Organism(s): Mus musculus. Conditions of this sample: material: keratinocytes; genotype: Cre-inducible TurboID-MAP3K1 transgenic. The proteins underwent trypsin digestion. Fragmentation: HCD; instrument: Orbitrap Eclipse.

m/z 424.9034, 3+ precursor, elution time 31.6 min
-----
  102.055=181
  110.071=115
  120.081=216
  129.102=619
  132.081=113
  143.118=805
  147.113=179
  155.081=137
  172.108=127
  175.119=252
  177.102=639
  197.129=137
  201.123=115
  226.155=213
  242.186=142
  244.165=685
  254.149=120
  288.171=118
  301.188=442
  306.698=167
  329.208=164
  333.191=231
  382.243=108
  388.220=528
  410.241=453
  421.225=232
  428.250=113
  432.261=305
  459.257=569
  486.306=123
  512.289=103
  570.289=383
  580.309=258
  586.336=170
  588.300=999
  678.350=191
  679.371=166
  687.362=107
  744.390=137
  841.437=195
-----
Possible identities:
1. (cam)-FKVPGVEASGPK 70%
Precursor neutral mass: 1271.688 Da
Fragment assignments: 147.113 -> y(1) | 244.165 -> y(2) | 301.188 -> y(3) | 388.220 -> y(4) | 459.257 -> y(5) | 588.300 -> y(6) | 687.362 -> y(7) | 744.390 -> y(8) | 841.437 -> y(9) | 421.225 -> y(9)++ | 333.191 -> b(2) | 432.261 -> b(3) | 586.336 -> b(5) | 129.102 -> y(1)-H2O | 226.155 -> y(2)-H2O | 570.289 -> y(6)-H2O | 512.289 -> b(4)-NH3 | 177.102 -> a(1) | 155.081 -> PG internal | 197.129 -> VP internal | 254.149 -> VPG internal | 382.243 -> KVPG internal | 102.055 -> imm(E) | 120.081 -> imm(F)